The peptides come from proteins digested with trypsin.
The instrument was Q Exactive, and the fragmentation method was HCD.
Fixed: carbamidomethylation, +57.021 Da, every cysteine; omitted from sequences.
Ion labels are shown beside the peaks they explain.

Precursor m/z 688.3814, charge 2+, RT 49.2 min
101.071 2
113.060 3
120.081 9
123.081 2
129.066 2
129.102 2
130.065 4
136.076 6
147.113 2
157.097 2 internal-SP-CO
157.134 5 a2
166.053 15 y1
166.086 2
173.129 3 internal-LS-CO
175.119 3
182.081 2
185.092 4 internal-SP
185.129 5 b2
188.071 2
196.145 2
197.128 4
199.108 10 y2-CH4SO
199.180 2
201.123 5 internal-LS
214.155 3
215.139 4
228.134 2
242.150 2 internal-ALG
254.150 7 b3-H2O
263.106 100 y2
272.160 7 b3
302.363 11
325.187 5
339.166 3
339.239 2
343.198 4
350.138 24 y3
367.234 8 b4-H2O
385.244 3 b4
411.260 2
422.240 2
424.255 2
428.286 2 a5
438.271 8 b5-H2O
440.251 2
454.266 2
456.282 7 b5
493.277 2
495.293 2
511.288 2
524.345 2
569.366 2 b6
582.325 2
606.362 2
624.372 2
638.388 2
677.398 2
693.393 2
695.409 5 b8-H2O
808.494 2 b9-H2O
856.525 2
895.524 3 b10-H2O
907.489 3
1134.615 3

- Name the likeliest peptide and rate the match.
  1) ALSLALGSLSISPM[Oxidation]: almost certain, 99%

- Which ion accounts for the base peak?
  m/z: 263.106 | Ion: y2 | Description: the last 2 residues (PM), charge 1+

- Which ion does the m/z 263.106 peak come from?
  That peak, m/z 263.106, is y2: the last 2 residues (PM), charge 1+.

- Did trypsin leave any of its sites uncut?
  No site was missed.

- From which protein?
  Penicillin-binding protein 1A (mrcA, A0A378K646), residues 561 to 574; number of other genes with the same peptide: 5.